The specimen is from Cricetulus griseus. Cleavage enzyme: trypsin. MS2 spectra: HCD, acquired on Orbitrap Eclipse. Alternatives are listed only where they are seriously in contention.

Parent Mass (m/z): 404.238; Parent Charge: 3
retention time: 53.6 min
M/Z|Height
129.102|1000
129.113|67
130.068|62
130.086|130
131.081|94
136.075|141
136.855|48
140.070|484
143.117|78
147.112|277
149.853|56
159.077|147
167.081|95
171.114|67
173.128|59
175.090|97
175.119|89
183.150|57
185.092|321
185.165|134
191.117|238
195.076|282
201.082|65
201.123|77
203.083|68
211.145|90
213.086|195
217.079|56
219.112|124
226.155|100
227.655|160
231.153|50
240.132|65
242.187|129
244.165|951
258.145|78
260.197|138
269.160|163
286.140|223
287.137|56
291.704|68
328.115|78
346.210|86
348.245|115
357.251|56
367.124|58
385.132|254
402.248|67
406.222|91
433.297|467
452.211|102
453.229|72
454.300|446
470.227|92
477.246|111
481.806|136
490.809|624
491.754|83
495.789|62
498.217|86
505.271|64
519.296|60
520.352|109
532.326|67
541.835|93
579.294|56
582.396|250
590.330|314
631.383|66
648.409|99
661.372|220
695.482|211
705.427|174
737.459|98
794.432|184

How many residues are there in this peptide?
11 residues.

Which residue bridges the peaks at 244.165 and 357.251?
The gap amounts to 113.086; the matching residue is leucine or isoleucine (L/I) at residue mass 113.084.

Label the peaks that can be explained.
y1 +K = 147.112; y2 +P = 244.165; y3 +L = 357.251; y4 +P = 454.300; y4²⁺ = 227.655; y5 +K = 582.396; y5²⁺ = 291.704; y6 +L = 695.482; y6²⁺ = 348.245; y8²⁺ +GL = 433.297; y9²⁺ +D = 490.809; y1-H2O = 129.102; y1-NH3 = 130.086; y2-H2O = 226.155; y9-H2O²⁺ = 481.806; y10-H2O²⁺ = 532.326; b2-H2O = 213.086; b3-H2O = 328.115; b4-H2O = 385.132; b5-H2O = 498.217; internal DGL = 286.140

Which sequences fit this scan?
ETDGLLKPLPK - near certain

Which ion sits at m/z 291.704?
m/z 291.704 is assigned as y5²⁺, that is, the last 5 residues (KPLPK), charge 2+.

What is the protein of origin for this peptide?
Alanine--tRNA ligase (Aars1, G3IG23), residues 225 to 235.